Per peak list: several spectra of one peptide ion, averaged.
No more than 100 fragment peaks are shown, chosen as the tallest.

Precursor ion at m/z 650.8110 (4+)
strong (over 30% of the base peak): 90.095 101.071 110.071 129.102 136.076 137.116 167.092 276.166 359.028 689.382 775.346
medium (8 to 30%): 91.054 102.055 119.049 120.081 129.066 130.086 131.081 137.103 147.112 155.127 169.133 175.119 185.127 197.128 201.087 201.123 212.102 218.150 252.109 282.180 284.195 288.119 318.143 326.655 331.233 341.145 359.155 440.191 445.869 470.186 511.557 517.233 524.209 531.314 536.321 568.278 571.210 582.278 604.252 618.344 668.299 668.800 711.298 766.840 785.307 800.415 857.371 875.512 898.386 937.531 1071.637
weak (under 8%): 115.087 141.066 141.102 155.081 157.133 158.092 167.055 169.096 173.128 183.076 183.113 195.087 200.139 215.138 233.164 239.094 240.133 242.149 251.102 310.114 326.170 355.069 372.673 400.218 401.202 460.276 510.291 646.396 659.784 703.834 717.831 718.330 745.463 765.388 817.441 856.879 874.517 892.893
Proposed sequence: KAEEH(+57.02)ISSSHGDVDYAQASAELAK (tentative); else K(+57.02)AEEHISSSHGDVDYAQASAELAK (speculative); else KAEE(+57.02)HISSSHGDVDYAQASAELAK (speculative); else KAE(+57.02)EHISSSHGDVDYAQASAELAK (speculative)
Source protein: ATP synthase epsilon chain (atpC, P0A6E6) | Position in protein: 101-124 | Species: Escherichia coli
Labelled peaks (best match): 136.08 [imm(Y)], 110.07 [imm(H)], 129.10 [y1-H2O], 775.35 [b14^2], 101.07 [imm(Q)], 689.38 [y7], 618.34 [y6], 218.15 [y2], 147.11 [y1], 668.80 [b12^2 13C], 288.12 [internal SAE], 668.30 [b12^2], 331.23 [y3], 130.09 [y1-NH3], 102.06 [imm(E)], 800.42 [y8-NH3], 201.12 [y2-NH3], 517.23 [b14^3], 524.21 [internal AEEH(+57.02)], 359.16 [internal ASAE], 582.28 [b10^2], 326.66 [b5^2], 445.87 [b12^3], 857.37 [b15^2 13C], 318.14 [b5-NH3^2], 766.84 [b14-NH3^2], 531.31 [y5], 400.22 [y8-H2O^2], 183.11 [b2-NH3], 718.33 [b13^2 13C], 460.28 [y4], 817.44 [y8], 765.39 [b6], 856.88 [b15^2], 401.20 [internal SAEL], 717.83 [b13^2], 659.78 [b12-NH3^2], 200.14 [b2], 310.11 [internal HGD]

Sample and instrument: Taxonomy: Escherichia coli. Note that fragmentation was by HCD.